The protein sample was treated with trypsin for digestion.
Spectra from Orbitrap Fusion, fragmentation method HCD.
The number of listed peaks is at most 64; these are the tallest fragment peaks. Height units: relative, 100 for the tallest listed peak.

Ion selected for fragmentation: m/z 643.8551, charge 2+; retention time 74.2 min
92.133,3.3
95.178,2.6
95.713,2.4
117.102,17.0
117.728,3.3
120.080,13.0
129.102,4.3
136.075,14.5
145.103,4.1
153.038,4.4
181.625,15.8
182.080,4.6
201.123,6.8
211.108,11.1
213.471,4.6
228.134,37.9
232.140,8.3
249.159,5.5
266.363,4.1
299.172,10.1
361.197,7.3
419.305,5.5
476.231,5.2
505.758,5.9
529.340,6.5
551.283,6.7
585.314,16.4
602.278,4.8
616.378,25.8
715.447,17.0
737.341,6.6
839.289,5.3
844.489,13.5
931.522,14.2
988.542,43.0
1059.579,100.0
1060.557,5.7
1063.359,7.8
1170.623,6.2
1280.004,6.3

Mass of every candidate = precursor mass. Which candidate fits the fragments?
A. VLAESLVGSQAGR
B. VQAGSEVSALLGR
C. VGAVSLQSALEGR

B, that is, VQAGSEVSALLGR. For the b and y ions, the match counts are 1 for A, 10 for B and 3 for C.

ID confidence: confident, 99%
What each peak is:
- b2-17, 211.11
- b2, 228.13
- y2, 232.14
- b3, 299.17
- y5, 529.34
- y12-18^2, 585.31
- y6, 616.38
- y7, 715.45
- y8, 844.49
- y9, 931.52
- y10, 988.54
- y11, 1059.58
- y12-17, 1170.62